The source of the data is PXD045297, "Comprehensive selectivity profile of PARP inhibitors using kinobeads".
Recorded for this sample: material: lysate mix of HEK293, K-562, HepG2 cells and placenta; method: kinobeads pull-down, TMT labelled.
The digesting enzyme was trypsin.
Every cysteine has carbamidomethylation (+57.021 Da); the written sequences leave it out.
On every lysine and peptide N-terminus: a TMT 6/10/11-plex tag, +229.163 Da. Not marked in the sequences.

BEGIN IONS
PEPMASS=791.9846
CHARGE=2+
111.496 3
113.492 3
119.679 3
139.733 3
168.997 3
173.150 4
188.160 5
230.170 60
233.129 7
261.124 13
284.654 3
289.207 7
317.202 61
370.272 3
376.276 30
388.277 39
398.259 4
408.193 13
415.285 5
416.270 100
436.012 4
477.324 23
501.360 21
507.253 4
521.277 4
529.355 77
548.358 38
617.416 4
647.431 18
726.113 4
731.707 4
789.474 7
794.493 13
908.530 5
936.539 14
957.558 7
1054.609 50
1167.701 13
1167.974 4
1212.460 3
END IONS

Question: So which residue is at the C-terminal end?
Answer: K, lysine.

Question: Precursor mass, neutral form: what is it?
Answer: By the relation M = (m/z − 1.00728) × 2, M is 1581.955 Da.

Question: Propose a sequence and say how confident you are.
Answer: SVLPYFVATK
Posterior probability: 0.99

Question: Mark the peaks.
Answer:
376.276,y1
477.324,y2
548.358,y3
647.431,y4
794.493,y5
957.558,y6
1054.609,y7
1167.701,y8
317.202,b1
416.270,b2
529.355,b3
789.474,b5
936.539,b6
398.259,b2-H2O
289.207,a1
388.277,a2
501.360,a3
233.129,internal PY-CO
261.124,internal PY
408.193,internal PYF
521.277,internal LPYF
230.170,tag ion

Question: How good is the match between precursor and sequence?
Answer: Expected m/z 791.9841; deviation +0.7 ppm.

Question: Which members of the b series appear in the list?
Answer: b1, b2, b3, b5 and b6.

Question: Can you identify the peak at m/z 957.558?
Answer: Identity of m/z 957.558: y6 - the last 6 residues (YFVATK), charge 1+.

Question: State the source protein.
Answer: Very-long-chain 3-oxoacyl-CoA reductase (HSD17B12, Q53GQ0), residues 229 to 238.